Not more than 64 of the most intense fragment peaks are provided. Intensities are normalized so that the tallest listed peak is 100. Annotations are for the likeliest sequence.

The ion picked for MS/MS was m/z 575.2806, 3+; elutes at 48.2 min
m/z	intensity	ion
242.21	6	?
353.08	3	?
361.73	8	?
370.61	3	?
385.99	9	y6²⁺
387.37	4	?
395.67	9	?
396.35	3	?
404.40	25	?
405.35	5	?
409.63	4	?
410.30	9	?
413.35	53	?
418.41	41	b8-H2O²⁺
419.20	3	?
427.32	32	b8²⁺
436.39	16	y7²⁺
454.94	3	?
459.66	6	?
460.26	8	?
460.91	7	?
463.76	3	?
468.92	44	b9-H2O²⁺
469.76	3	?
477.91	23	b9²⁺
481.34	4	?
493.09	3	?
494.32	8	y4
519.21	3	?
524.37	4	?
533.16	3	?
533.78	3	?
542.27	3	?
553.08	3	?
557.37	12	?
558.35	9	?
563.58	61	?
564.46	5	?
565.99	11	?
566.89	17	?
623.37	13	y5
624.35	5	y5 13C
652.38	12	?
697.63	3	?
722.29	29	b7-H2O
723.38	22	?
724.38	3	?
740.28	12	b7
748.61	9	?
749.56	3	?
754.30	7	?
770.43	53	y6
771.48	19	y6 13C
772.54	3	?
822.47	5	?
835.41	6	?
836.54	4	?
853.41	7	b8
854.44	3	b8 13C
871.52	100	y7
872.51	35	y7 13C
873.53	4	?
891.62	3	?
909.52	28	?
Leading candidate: ESSHGQNITFEYIAK [99%]
Mods: none; Molecular formula: C76H114N20O26; Calculated mass: 1722.8213 Da; Precursor error: -0.8 ppm; Explained intensity: 52%; Bond coverage: 5 of 14; Neutral mass: 1722.820 Da

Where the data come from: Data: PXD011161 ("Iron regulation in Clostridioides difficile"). Organism: Clostridioides difficile 050-P50-2011. Experimental condition: material: cells (cytoplasmic proteome); genotype: wild type; treatment: low iron; dose: 0.2 µM iron; time: exponential growth phase; medium: Clostridium difficile minimal medium (CDMM). The sample was digested using trypsin. Mass spectrometer: LTQ Orbitrap Elite. Fragmentation method: CID. Fragment tolerance: 0.5 m/z.